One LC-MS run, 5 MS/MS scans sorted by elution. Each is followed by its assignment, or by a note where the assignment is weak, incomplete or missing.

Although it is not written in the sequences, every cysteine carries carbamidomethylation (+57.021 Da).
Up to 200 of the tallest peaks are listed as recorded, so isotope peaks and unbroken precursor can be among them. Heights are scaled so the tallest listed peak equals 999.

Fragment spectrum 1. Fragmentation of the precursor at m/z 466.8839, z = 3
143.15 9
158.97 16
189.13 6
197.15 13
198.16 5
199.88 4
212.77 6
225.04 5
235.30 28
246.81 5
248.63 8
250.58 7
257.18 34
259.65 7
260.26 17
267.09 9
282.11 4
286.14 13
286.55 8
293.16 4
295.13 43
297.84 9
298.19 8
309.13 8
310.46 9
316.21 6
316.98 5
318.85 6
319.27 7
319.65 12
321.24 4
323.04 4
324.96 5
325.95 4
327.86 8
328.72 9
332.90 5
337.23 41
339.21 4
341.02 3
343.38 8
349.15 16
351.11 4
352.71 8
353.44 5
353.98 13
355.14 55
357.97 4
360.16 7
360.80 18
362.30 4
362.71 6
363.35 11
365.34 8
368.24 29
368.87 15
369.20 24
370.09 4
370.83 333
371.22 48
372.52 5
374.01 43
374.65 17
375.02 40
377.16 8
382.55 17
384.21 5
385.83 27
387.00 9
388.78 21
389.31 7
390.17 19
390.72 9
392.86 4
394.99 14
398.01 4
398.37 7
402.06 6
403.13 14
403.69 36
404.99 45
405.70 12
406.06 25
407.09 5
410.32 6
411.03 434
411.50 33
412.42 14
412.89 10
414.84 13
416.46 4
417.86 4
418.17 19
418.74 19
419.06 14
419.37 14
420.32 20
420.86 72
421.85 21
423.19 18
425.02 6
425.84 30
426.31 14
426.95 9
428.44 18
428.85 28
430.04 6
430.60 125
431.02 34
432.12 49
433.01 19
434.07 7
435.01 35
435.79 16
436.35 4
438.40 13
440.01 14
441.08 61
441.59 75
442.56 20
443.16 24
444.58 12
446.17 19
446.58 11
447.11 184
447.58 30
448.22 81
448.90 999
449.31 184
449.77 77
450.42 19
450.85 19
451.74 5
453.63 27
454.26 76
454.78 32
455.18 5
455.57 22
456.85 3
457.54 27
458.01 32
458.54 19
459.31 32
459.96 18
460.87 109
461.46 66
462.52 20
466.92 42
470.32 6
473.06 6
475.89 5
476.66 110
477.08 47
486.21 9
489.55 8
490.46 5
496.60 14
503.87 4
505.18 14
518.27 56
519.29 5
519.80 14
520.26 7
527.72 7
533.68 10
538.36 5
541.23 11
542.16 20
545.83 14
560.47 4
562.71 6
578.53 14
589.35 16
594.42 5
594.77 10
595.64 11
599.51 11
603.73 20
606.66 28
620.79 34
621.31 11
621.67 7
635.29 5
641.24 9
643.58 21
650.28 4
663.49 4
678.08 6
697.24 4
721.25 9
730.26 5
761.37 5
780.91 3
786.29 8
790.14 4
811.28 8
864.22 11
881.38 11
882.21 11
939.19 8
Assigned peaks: y4 = 447.11, y5 +A = 518.27, y13++ = 620.79, b5 = 454.26, b11++ = 476.66, p-H2O+++ = 460.87, y5 isotope = 519.29
Putative peptide: GTGTHSPGDAAGSQR
Confidence: 0.99
Molecular formula: C54H87N21O23; Precursor mass error: +1.1 ppm; Bonds covered: 4 of 14; Order taken from the database: G1-T2, G3-H5, S6-A10, G12-R15

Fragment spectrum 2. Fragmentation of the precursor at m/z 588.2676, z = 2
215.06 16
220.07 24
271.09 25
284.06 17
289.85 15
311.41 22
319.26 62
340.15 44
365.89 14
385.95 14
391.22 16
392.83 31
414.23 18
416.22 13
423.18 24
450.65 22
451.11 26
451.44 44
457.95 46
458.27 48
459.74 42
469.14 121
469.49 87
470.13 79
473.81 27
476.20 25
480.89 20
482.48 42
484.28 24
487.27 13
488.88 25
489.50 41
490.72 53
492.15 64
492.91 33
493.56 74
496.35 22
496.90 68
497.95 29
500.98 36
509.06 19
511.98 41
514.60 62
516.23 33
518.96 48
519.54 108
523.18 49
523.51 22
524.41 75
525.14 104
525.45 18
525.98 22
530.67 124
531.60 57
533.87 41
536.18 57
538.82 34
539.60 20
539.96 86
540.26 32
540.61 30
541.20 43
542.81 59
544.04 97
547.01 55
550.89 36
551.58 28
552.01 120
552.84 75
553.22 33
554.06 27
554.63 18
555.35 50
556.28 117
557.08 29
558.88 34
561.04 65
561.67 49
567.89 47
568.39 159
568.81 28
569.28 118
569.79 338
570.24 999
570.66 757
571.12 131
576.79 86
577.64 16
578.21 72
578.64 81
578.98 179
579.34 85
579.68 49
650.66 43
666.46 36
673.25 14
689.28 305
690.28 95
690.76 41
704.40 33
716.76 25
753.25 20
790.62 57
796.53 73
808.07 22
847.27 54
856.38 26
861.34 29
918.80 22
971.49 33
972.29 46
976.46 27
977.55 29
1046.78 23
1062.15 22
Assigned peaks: y3 +GSR = 319.26, y7 = 689.28, b5-H2O = 469.14, a6 = 556.28, p-H2O++ = 579.34, y7 isotope = 690.28
Putative peptide: EQAGTPASDGSR
Confidence: 0.90
Molecular formula: C45H74N16O21; Precursor mass error: -0.7 ppm; Bonds covered: 2 of 11; Order taken from the database: E1-T5, P6-D9, G10-R12

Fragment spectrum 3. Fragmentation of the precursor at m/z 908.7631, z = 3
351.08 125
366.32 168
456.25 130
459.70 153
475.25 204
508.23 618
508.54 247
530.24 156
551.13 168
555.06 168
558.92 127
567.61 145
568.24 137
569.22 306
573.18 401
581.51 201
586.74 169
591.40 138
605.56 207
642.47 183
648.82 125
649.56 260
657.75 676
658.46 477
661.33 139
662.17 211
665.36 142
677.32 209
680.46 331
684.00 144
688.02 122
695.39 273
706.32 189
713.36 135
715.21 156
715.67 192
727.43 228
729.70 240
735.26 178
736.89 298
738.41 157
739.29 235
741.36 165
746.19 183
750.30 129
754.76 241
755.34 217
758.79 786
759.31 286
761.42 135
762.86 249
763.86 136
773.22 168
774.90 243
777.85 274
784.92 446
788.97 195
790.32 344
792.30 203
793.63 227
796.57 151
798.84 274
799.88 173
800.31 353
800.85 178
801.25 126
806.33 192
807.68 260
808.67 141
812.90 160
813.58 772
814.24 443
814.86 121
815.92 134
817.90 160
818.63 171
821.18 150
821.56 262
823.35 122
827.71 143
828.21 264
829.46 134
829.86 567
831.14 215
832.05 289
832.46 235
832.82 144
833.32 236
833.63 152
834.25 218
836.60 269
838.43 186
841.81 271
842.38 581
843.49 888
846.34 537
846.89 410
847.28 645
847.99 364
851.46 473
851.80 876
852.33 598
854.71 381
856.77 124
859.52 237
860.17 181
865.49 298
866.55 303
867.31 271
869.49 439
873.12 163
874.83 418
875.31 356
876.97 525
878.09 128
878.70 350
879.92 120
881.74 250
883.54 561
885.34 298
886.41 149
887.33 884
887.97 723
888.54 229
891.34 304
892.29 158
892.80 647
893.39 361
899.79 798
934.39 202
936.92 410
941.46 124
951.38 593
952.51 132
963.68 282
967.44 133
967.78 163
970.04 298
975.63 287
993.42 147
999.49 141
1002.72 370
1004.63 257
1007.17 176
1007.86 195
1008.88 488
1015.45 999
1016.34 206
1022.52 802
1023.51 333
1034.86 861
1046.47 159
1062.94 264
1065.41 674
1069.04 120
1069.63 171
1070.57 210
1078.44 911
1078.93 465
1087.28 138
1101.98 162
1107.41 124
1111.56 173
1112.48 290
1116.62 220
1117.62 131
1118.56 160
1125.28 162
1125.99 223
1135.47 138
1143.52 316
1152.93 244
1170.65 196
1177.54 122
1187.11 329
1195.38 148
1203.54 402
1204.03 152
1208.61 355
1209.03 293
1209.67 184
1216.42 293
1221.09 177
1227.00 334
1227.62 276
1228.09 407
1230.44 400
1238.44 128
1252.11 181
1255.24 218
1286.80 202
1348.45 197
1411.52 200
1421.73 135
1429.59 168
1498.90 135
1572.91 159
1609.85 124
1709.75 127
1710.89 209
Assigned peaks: y4 = 475.25, y6 +AD = 661.33, y7 +E = 790.32, y9 +PQ = 1015.45, y13 = 1429.59, y13++ = 715.21, y14++ +S = 758.79, y15++ +W = 851.80, y16++ +A = 887.33, y17++ +V = 936.92, y19++ +PV = 1034.86, y20++ +S = 1078.44, y21++ +E = 1143.52, y23++ +PA = 1227.00, b6 = 569.22, b10 = 951.38, b11 +A = 1022.52, b12 +W = 1208.61, b17 = 1709.75, y10 or b22-H2O++ = 1116.62, b10 isotope = 952.51, y9 isotope = 1016.34, b11 isotope = 1023.51
Putative peptide: ALSPAESPVVAWSDPTTPQEADGQDR
Confidence: 0.90
Molecular formula: C116H178N32O44; Precursor mass error: +0.0 ppm; Bonds covered: 13 of 25; Order taken from the database: A1-S3, P4-A5, P8-V9, D14-T17, P18-Q19, A21-D22, G23-R26

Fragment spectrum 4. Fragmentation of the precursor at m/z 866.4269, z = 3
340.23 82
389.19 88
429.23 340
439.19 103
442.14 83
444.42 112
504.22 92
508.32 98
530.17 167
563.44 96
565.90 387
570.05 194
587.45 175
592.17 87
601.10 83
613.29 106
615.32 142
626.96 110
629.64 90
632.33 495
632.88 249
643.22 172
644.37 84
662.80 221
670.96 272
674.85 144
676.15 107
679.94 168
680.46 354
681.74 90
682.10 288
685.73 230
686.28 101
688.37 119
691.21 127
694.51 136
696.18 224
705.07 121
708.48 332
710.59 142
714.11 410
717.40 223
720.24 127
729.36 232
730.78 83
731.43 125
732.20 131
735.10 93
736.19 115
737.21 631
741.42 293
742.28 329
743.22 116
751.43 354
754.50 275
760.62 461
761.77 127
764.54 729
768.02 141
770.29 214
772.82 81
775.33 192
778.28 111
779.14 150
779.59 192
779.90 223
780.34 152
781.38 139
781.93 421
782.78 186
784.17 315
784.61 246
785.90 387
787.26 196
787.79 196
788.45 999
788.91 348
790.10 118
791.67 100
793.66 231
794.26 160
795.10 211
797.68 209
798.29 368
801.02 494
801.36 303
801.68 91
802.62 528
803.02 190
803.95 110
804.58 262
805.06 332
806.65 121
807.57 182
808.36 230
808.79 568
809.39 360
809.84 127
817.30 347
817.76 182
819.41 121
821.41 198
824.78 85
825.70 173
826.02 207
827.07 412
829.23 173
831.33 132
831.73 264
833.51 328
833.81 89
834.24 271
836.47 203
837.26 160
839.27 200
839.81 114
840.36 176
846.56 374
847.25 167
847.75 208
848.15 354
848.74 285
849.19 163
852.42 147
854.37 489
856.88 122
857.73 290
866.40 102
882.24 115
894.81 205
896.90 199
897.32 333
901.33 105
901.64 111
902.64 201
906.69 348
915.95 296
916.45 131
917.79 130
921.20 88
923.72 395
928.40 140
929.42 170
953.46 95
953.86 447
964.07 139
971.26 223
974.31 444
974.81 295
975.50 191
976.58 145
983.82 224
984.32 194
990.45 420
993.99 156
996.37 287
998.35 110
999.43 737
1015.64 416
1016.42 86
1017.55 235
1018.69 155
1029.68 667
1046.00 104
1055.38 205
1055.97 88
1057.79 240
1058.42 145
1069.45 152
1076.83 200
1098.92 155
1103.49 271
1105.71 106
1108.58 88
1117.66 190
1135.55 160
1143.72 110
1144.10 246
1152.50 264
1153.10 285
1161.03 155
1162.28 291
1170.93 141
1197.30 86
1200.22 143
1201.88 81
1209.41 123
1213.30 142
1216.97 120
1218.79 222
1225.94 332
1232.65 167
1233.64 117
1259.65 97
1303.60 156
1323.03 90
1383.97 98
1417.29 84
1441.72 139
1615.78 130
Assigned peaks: y5 = 632.33, y6 +V = 731.43, y7 +G = 788.45, y8 +I = 901.64, y9 +N = 1015.64, y15++ = 785.90, y16++ +H = 854.37, y17++ +S = 897.32, y19++ +GE = 990.45, y22+++ +ASA = 737.21, b23++ = 1152.50, b24++ +F = 1225.94, b3 or y3-H2O = 389.19
Putative peptide: QEMASAGESHEGPGTLNIGVPQLFK
Confidence: 0.90
Molecular formula: C112H177N31O38S; Precursor mass error: -0.1 ppm; Bonds covered: 12 of 24; Order taken from the database: Q1-M3, A4-A6, G7-E8, E11-L16, P21-L23

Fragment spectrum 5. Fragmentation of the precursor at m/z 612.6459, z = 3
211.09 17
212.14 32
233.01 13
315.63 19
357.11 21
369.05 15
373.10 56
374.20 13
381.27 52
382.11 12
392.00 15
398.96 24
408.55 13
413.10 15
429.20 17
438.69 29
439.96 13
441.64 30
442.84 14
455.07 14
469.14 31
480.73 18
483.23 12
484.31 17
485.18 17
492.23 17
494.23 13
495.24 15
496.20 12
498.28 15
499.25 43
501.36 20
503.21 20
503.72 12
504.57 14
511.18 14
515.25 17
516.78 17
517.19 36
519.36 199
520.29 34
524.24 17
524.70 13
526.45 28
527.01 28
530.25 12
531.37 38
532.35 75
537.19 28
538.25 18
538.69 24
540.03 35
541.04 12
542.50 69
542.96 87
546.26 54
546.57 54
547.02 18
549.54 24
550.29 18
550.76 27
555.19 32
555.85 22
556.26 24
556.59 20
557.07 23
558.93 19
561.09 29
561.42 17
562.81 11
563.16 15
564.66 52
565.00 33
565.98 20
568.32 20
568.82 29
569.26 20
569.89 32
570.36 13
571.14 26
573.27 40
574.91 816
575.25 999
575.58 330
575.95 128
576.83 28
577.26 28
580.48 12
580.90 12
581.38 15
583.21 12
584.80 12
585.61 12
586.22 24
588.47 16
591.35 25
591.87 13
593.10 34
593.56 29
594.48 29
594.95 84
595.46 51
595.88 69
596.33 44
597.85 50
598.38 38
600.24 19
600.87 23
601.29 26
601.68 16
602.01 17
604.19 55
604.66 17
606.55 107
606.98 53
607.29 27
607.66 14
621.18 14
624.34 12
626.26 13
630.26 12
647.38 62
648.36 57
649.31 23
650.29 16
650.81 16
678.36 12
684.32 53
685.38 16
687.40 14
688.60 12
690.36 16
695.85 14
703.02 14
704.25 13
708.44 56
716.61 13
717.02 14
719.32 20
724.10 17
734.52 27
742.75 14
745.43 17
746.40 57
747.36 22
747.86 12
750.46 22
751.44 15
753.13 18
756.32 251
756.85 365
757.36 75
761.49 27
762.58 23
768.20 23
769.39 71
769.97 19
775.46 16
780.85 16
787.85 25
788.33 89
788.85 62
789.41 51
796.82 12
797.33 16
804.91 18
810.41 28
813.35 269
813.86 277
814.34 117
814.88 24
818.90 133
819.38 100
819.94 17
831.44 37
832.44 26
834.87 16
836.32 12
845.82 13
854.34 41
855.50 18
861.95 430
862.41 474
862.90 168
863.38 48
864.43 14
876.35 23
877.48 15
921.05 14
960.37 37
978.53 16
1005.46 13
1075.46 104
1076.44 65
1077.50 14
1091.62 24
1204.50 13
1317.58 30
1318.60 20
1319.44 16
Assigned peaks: y4 = 519.36, y6 +IE = 761.49, y14++ = 818.90, b10 = 1075.46, b11++ +I = 594.95, b12 +E = 1317.58, b7-NH3 = 756.32, y4 isotope = 520.29, b10 isotope = 1076.44, b12 isotope = 1318.60
Putative peptide: EALM[+15.9949]AQISTNIEQLMK
Confidence: 0.55
Not ruled out: something else (prob. 0.45)

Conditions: organism=Mus musculus. Experimental condition: material: retina. Proteolytic enzyme: trypsin. These are CID spectra acquired on Orbitrap Eclipse. Fragment masses are of low resolution, good to about 0.5 m/z.